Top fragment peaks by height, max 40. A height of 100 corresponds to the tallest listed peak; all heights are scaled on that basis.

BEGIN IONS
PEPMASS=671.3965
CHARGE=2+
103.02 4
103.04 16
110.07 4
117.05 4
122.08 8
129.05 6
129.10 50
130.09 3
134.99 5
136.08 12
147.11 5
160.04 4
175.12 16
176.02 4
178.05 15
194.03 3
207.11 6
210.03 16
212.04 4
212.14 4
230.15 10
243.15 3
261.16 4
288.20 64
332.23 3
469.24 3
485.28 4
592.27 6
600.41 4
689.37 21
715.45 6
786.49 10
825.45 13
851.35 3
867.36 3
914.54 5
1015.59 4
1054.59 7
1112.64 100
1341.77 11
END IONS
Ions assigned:
- 1112.64: y10
- 288.20: y2
- 175.12: y1
- 786.49: y7
- 230.15: b2
- 1054.59: b10
- 715.45: y6
- 914.54: y8
- 212.14: b2-18
- 1015.59: y9
- 469.24: internal PTQAA
Proposed peptides: {"TKPTQAAIKDLR": 0.98}
Mods: none | Elemental formula: C58H104N18O18 | Calculated mass: 1340.7776 Da | Precursor mass error: +0.6 ppm | Bonds covered: 7 of 11 | Measured neutral mass: 1340.778 Da | Order not fixed by the main ion series: T1-K2, A7-D10

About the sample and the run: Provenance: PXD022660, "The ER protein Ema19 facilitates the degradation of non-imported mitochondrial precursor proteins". Species listed for the study: Chlamydomonas reinhardtii and Saccharomyces cerevisiae. Cleaved with trypsin. Acquired on Q Exactive HF. These are deconvoluted peaks, so an ion of higher charge, the precursor included, can appear at its 1+ m/z.